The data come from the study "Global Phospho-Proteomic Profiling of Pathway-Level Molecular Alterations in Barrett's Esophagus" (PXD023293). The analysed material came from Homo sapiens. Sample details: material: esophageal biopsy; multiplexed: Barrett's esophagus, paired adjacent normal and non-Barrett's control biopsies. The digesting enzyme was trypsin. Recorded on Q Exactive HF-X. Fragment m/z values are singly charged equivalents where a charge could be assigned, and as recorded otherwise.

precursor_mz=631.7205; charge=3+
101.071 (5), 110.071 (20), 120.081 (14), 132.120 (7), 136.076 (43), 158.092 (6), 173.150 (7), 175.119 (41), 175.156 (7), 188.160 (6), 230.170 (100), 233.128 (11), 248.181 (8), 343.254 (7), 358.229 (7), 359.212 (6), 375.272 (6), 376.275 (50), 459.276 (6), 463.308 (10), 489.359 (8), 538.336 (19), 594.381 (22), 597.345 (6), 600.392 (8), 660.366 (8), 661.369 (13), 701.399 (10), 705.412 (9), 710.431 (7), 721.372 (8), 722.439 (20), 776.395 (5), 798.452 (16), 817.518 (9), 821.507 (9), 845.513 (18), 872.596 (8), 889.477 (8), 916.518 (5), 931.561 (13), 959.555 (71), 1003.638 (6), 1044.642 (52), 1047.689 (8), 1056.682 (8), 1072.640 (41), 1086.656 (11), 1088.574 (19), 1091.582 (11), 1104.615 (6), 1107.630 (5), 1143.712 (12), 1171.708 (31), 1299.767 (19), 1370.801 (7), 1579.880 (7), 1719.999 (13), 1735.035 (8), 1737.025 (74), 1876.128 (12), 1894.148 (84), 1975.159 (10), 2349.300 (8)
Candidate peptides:
* (+229.16)-EK(+229.16)ENLVQAFK(+229.16) (prob. 99%)
Calculated monoisotopic mass: 1892.1340 Da
Error: +3.0 ppm
Share of listed intensity explained: 45%
Bond coverage: 8 of 9
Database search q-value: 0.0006
Protein match: ATP synthase subunit s, mitochondrial (DMAC2L, Q99766)
Neutral mass: 1892.140 Da
Order not shown by the fragments: K2-E3
Fragment annotation:
immonium Q 101.071
immonium F 120.081
cleaved tag 230.170
b1 359.212
y1 376.275
y3 594.381
y4-NH3 705.412
y4 722.439
a3 817.518
y5 821.507
b3 845.513
a4 931.561
b4 959.555
a5 1044.642
b5 1072.640
a6 1143.712
b6 1171.708
b7 1299.767
b8 1370.801